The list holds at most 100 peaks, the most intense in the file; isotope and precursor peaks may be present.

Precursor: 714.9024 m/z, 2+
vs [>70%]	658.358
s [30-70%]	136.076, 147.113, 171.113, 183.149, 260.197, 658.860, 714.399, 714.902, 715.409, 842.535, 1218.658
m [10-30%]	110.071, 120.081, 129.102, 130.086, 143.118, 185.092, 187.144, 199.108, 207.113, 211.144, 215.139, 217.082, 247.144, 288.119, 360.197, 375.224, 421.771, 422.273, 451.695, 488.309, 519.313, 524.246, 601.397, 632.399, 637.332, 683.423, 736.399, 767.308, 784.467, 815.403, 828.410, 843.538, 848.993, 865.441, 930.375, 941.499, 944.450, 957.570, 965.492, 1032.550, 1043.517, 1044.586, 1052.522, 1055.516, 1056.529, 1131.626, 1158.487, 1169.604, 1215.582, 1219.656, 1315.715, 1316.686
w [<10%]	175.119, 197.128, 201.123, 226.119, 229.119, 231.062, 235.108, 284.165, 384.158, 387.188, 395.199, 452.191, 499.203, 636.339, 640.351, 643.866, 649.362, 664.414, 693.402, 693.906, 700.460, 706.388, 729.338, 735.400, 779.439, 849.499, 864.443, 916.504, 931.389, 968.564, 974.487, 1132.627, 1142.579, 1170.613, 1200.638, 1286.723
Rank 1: LPSSSEQVILDLK [99%]
PTMs: none
Formula: C63H109N15O22
Monoisotopic mass: 1427.7872 Da
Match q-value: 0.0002
Fragment matches:
658.36 → y12²⁺
714.90 → precursor²⁺
715.41 → precursor²⁺+i
1218.66 → y11
658.86 → y12²⁺+i
260.20 → y2
183.15 → a2
147.11 → y1
1131.63 → y10
211.14 → b2
1219.66 → y11+i
129.10 → y1-H2O
1044.59 → y9
1169.60 → b11
488.31 → y4
828.41 → b8
1315.72 → y12
375.22 → y3
601.40 → y5
130.09 → y1-NH3
941.50 → b9
957.57 → y8
700.46 → y6
1132.63 → y10+i
706.39 → precursor-NH3²⁺
1170.61 → b11+i
729.34 → b7
1200.64 → y11-H2O

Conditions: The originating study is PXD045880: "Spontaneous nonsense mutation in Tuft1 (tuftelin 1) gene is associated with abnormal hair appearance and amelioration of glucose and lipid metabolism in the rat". Taxon: Rattus norvegicus. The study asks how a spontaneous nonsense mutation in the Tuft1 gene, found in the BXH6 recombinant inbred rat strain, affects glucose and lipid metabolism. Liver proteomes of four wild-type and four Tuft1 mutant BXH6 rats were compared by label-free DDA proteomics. Experimental condition: strain: BXH6 recombinant inbred; material: liver; genotype: wild type. Proteolysis: trypsin. Note that the data were acquired on Orbitrap Exploris 480 with HCD fragmentation.